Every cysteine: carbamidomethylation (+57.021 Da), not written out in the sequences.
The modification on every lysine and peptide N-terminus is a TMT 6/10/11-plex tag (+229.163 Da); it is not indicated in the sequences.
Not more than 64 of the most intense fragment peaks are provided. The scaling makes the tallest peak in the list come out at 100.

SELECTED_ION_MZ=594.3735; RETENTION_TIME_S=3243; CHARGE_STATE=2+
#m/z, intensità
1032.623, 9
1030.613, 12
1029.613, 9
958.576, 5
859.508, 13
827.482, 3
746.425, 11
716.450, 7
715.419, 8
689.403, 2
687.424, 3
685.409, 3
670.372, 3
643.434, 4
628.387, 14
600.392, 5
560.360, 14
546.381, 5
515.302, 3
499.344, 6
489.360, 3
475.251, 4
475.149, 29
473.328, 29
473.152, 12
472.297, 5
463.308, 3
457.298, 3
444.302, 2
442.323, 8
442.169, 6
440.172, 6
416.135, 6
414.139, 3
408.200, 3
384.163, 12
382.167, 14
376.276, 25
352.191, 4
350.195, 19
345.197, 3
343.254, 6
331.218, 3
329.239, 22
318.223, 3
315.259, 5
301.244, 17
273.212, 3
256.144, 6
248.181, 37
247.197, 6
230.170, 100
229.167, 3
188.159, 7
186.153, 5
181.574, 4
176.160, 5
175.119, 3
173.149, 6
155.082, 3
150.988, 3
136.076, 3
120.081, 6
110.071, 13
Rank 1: VLGESPK
Est. probability: 99%
Other candidates: n/a
Modifications: only the fixed ones
Calculated mass: 1186.7327 Da
Mass error: -0.2 ppm
Intensity explained: 46%
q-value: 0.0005
Residues whose order the peaks leave open: none
Peak assignments:
tag ion: 230.170
y(2): 473.328
y(1): 376.276
b(1): 329.239
a(1): 301.244
y(3): 560.360
b(4): 628.387
y(6): 859.508
y(5): 746.425
b(5): 715.419
b(2): 442.323
b(3): 499.344
a(4): 600.392
a(5): 687.424
y(4): 689.403

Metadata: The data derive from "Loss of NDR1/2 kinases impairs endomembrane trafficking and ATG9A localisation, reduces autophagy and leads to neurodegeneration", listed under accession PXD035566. Origin (species): Mus musculus. Sample conditions: strain: C57BL/6J background; material: hippocampus; time: postnatal day 20; extract: total proteome (phospho-enrichment flow-through), high-pH reversed-phase fraction; tmt mix: 5 control and 5 Ndr1/2 double knockout hippocampi; fraction: high-pH fraction 4. Proteolysis: trypsin. Instrument used: Orbitrap Eclipse. Fragmentation used: HCD.